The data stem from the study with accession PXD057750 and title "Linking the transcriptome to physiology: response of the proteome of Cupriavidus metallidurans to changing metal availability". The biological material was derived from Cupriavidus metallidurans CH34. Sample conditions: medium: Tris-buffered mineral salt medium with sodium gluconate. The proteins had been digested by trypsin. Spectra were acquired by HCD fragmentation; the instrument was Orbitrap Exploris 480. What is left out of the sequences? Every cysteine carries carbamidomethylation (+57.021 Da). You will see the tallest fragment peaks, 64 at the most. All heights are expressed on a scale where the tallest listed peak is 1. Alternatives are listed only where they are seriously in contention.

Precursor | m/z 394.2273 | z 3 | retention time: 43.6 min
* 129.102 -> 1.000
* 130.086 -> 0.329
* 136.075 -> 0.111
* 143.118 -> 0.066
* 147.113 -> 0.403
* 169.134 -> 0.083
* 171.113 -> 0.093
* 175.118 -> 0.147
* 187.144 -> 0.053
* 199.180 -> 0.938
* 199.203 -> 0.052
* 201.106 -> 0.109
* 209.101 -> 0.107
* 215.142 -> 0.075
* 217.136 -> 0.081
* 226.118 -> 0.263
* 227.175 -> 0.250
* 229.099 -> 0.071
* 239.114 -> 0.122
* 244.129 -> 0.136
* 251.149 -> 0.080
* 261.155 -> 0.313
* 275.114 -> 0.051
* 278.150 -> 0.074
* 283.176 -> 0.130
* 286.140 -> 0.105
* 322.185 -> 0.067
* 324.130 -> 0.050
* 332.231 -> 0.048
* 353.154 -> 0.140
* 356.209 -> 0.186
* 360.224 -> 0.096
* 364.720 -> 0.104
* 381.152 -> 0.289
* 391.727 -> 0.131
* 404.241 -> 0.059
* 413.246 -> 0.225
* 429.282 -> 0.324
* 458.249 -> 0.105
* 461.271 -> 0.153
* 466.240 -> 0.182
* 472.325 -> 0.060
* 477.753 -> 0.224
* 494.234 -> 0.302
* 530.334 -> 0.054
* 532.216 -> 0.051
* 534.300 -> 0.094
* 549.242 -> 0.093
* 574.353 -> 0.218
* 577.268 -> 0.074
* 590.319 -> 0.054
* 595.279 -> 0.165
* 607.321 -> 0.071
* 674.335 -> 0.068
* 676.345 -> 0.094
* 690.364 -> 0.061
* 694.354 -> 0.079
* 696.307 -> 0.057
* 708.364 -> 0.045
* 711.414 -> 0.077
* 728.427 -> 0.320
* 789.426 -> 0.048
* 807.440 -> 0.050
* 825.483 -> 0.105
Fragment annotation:
- y(1) +K, 147.113
- y(2) +N, 261.155
- y(3) +V, 360.224
- y(4) +T, 461.271
- y(5) +I, 574.353
- y(6) +H, 711.414
- y(6)++, 356.209
- y(7)++ +A, 391.727
- y(9)++ +GD, 477.753
- y(10)++ +L, 534.300
- b(2) +IL, 227.175
- b(6), 607.321
- y(1)-H2O, 129.102
- y(1)-NH3, 130.086
- y(2)-NH3, 244.129
- a(2), 199.180
- LGD internal, 286.140
- AHI internal, 322.185
- DAH internal, 324.130
- GDAH internal, 381.152
Top hit: ILGDAHITVNK
How sure: almost certain, 99%
Modifications: none; Calculated mass: 1179.6612 Da; Error: -0.9 ppm; Share of listed intensity explained: 52%; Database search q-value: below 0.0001; Source protein: Serine hydroxymethyltransferase (glyA, Q1LJX3); Measured neutral mass: 1179.660 Da
Further peaks fit a co-eluting peptide: LIMPPTTPGKK, charge 3, m/z 394.90; its peaks: y(3) 332.231, y(4) 429.282, y(7) 728.427, y(8) 825.483